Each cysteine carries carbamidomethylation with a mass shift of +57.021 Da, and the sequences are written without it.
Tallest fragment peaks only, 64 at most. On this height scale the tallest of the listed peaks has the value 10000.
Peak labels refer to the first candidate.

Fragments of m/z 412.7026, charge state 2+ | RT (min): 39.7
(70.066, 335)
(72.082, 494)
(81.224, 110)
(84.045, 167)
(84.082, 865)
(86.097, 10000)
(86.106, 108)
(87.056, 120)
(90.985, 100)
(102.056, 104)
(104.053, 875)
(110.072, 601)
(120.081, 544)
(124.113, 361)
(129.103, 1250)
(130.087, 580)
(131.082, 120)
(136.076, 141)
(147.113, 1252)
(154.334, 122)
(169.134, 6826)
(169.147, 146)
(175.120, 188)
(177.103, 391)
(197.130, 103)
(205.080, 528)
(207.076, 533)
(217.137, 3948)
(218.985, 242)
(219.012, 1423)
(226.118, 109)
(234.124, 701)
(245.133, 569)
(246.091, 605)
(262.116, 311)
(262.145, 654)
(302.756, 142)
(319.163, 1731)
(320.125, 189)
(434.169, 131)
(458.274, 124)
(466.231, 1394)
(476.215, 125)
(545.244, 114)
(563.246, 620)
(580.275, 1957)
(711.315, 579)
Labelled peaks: 84.082 is imm(K-NH3) | 86.097 is imm(L/I) | 87.056 is imm(N) | 104.053 is imm(M) | 120.081 is imm(F) | 129.103 is y1-H2O | 130.087 is y1-NH3 | 147.113 is y1 | 217.137 is a2 | 245.133 is b2 | 246.091 is MN internal | 319.163 is y3 | 320.125 is FGD internal | 434.169 is NFGD internal | 466.231 is y4 | 563.246 is y5-NH3 | 580.275 is y5 | 711.315 is y6
Putative peptide: LMNFGDK - 0.99
Mods: none; Monoisotopic mass: 823.3898 Da; Mass error: +1.0 ppm; Share of listed intensity explained: 64%; Bonds covered: 5 of 6; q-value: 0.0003; Precursor neutral mass: 823.391 Da; Order not shown by the fragments: G5-D6

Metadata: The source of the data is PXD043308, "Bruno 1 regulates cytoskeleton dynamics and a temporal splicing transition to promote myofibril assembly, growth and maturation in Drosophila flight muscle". Sample origin: Drosophila melanogaster. The sample: material: flight muscle. Protease used: trypsin. Acquired on Q Exactive HF with HCD.